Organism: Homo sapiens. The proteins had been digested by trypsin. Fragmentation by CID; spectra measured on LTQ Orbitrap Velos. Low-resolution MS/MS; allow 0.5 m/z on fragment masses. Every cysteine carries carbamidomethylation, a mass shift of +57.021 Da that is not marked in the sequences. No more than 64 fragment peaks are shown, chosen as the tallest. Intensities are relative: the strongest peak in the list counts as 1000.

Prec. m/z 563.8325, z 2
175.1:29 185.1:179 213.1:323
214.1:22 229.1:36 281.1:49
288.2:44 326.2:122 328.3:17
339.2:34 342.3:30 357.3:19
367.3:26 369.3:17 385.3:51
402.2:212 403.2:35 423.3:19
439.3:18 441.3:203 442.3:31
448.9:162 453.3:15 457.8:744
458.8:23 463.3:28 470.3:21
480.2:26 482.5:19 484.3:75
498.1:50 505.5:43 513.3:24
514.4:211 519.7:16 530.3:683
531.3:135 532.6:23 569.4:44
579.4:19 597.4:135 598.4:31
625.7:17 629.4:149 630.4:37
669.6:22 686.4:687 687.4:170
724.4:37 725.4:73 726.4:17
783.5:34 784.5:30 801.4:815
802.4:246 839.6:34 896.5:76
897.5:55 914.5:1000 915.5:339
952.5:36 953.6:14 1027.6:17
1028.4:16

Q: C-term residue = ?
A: Arginine (R)

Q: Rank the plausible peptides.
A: {"NVQVSTLPLR": "confident, 98%"}

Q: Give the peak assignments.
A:
175.1 → y1
288.2 → y2
342.3 → b3
367.3 → y3-H2O
385.3 → y3
441.3 → b4
442.3 → b4 13C
629.4 → b6
630.4 → b6 13C
686.4 → y6
687.4 → y6 13C
724.4 → b7-H2O
725.4 → b7-NH3
726.4 → b7-NH3 13C
839.6 → b8
896.5 → y8-NH3
897.5 → y8-NH3 13C
952.5 → b9
953.6 → b9 13C

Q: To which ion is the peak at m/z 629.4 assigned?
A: The ion observed at m/z 629.4 is b6. It represents the first 6 residues (NVQVST), charge 1+.

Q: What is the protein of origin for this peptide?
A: Isoform 4 of E3 ubiquitin-protein ligase TRIM9 (TRIM9, Q9C026-4), residues 769 to 778.